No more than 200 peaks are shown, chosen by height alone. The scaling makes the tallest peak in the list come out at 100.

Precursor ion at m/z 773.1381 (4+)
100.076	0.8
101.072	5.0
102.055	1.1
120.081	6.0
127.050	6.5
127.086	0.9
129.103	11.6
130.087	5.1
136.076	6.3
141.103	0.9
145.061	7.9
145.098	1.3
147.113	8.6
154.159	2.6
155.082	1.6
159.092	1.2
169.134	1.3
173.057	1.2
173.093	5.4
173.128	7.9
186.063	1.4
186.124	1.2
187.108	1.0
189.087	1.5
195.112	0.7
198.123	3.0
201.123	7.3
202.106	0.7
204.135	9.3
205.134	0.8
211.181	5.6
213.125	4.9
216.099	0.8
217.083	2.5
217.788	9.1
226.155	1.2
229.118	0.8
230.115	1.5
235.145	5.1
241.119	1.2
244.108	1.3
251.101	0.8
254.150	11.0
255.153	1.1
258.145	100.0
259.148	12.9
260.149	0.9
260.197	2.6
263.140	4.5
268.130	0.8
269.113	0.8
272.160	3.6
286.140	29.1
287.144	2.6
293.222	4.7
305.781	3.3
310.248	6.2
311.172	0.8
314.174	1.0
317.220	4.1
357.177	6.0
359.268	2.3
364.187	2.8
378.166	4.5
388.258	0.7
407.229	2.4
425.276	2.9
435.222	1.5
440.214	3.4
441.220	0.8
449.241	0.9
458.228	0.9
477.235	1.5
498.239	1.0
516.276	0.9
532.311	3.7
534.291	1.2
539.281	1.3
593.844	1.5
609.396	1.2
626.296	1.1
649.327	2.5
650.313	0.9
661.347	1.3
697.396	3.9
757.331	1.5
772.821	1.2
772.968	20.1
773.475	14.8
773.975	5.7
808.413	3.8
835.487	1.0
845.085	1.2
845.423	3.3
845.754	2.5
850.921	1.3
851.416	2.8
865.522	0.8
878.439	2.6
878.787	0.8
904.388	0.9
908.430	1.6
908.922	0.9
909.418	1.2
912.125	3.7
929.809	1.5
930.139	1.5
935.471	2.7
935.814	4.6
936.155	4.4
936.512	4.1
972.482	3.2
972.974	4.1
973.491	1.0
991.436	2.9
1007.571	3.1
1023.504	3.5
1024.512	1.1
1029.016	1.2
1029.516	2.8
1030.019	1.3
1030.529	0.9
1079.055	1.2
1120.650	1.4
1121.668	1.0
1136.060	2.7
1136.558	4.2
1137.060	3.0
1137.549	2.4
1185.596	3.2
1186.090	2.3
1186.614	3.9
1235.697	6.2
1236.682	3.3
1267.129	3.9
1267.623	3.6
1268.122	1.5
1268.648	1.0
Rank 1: [Carbamidomethyl]-DLATVYVDVLKDSGRDYVSQFEGSALGK [fair] or D[Carbamidomethyl]LATVYVDVLKDSGRDYVSQFEGSALGK [speculative]
The site of the modification is ambiguous.
Protein match: Apolipoprotein A-I (APOA1, P02647)
Residues: 37-64
Organism: Homo sapiens
Precursor neutral mass: 3088.523 Da
Assignments (top candidate):
a2 258.145
b2 286.140
a2 iso1 259.148
y1-H2O 129.103
int. ATV-H2O 254.150
y2 204.135
y1 147.113
a1 145.061
int. TV-CO 173.128
int. TV 201.123
immonium Y 136.076
immonium F 120.081
b3 357.177
int. AT 173.093
y1-NH3 130.087
int. VY-CO 235.145
immonium Q 101.072
int. VY 263.140
int. YVD 378.166
y21++ iso1 1136.558
y3 317.220
y23++ 1267.129
y8 808.413
y6 532.311
y23++ iso1 1267.623
int. ATV 272.160
y10 1023.504
b4-H2O 440.214
y23+++ iso1 845.423
y22++ 1185.596
y18++ 972.482
y21++ iso2 1137.060
y19++ iso1 1029.516
int. TVY 364.187
y26+++ 935.471
y21++ 1136.060
b2 iso1 287.144
y23+++ iso2 845.754
y22++ iso1 1186.090
y17++ 908.430
int. AT-H2O 155.082
int. ATVY 435.222
y23++ iso2 1268.122
int. VYVD 477.235
y7 661.347
y16++ 850.921
y19++ iso2 1030.019
int. AT-CO 145.098
b5-H2O 539.281
y23+++ 845.085
b1 173.057
y2-H2O 186.124
y19++ 1029.016
y10 iso1 1024.512
int. ATV-H2O iso1 255.153
immonium E 102.055
y2-NH3 187.108
int. VDV 314.174
a2 iso2 260.149
b4 458.228
y19++ iso3 1030.529
int. SQ 216.099
b4-H2O iso1 441.220
b2-H2O 268.130
y4 388.258

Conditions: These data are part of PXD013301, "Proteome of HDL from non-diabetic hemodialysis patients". The sample analysed here came from Homo sapiens. Sample conditions: material: HDL from plasma; clinical group: healthy control (potential kidney donor). Protease for the digest: trypsin. Acquisition instrument: Q Exactive.